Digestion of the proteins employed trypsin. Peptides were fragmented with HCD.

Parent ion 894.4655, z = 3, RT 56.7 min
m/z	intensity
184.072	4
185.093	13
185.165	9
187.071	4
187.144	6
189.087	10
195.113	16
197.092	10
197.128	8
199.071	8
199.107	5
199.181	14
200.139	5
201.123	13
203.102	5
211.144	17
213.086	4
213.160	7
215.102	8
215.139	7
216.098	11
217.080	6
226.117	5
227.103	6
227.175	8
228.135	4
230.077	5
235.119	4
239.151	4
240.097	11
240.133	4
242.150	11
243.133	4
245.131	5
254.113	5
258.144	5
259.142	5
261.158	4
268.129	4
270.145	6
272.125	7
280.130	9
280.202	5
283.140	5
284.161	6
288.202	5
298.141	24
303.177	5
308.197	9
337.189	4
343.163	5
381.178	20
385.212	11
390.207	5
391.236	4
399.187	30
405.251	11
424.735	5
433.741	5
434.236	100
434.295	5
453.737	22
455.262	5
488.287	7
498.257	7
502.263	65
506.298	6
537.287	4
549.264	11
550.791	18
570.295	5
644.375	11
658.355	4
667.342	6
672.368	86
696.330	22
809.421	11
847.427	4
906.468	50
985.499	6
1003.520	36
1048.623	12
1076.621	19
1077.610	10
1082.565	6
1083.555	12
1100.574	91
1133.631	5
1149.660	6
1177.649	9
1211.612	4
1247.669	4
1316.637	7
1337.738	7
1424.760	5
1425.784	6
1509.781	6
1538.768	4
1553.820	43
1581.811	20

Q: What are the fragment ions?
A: 434.236 is y4; 549.264 is y5; 696.330 is y6; 809.421 is y7; 906.468 is y8; 453.737 is y8++; 1003.520 is y9; 502.263 is y9++; 1100.574 is y10; 550.791 is y10++; 1316.637 is y12; 1083.555 is y20++; 215.102 is b2; 672.368 is b6; 385.212 is b7++; 433.741 is b8++; 1076.621 is b10; 1177.649 is b11; 1581.811 is b15; 259.142 is y2-NH3; 985.499 is y9-H2O; 1082.565 is y10-H2O; 1211.612 is y11-H2O; 197.092 is b2-H2O; 298.141 is b3-H2O; 399.187 is b4-H2O; 498.257 is b5-H2O; 424.735 is b8-H2O++; 1247.669 is b12-NH3; 644.375 is a6; 1149.660 is a11; 1553.820 is a15; 185.093 is internal-TT-H2O; 187.144 is internal-LT-CO; 189.087 is internal-TS; 195.113 is internal-PP; 197.128 is internal-LT-H2O; 199.071 is internal-SE-H2O; 199.107 is internal-EP-CO; 201.123 is internal-TV; 203.102 is internal-TT; 211.144 is internal-PL; 215.139 is internal-LT; 217.080 is internal-SE; 227.103 is internal-EP; 261.158 is internal-LF; 308.197 is internal-PPL; 405.251 is internal-PPPL; 455.262 is internal-PPLF; 506.298 is internal-PPPLT; 570.295 is internal-PPLFD; 667.342 is internal-PPPLFD

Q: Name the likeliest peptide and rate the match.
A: [Acetyl]-ATTTVRPPPLTSTSEPPPLFDGTTR, probability 99%

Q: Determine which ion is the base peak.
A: It is y4 at m/z 434.236: the last 4 residues (GTTR), charge 1+.